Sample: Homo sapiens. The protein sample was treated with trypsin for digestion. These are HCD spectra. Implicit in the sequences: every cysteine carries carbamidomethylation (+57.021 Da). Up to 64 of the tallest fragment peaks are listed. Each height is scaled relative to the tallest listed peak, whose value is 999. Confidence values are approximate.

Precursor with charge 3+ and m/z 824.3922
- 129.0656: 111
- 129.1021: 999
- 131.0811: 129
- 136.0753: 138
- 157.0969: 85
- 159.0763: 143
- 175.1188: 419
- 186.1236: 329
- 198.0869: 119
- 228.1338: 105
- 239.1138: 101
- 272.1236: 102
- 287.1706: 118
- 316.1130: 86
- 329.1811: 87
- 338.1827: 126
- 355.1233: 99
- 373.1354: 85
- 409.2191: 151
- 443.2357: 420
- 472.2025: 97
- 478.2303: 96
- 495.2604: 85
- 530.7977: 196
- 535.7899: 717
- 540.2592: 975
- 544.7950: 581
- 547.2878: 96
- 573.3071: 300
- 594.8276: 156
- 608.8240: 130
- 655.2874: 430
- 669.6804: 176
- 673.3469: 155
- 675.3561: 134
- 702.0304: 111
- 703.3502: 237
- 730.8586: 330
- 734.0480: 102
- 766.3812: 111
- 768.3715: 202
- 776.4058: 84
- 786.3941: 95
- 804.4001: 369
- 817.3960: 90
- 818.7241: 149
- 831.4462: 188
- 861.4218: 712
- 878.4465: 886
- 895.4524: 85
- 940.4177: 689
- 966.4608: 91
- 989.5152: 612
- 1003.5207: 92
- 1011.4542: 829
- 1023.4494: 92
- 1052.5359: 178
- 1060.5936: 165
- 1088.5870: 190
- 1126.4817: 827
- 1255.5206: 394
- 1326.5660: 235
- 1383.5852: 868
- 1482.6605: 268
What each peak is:
175.12: y1
338.18: y2
409.22: y3
540.26: y4
655.29: y5
768.37: y6
940.42: y8
1011.45: y9
1126.48: y10
1255.52: y11
1326.57: y12
1383.59: y13
1482.66: y14
159.08: b2
443.24: b5
703.35: b7
804.40: b8
861.42: b9
989.52: b10
495.26: b10++
1088.59: b11
544.80: b11++
573.31: b12++
608.82: b13++
673.35: b14++
730.86: b15++
766.38: b16++
966.46: b20++
198.09: b3-H2O
786.39: b8-H2O
535.79: b11-H2O++
131.08: a2
675.36: a7
776.41: a8
1060.59: a11
818.72: prec-NH3+++
129.07: GA internal
129.10: VG-CO internal
157.10: VG internal
186.12: GK internal
228.13: VGA internal
287.17: TGK internal
316.11: AED internal
373.14: GAED internal
547.29: PYTGK internal
136.08: Imm-Y
Likeliest peptide: GTGARPYTGKVGAEDADGIDMAYR, probability 99%
Modifications: none
Order not shown by the fragments: G1-T2, G3-R5, P6-Y7, D17-G18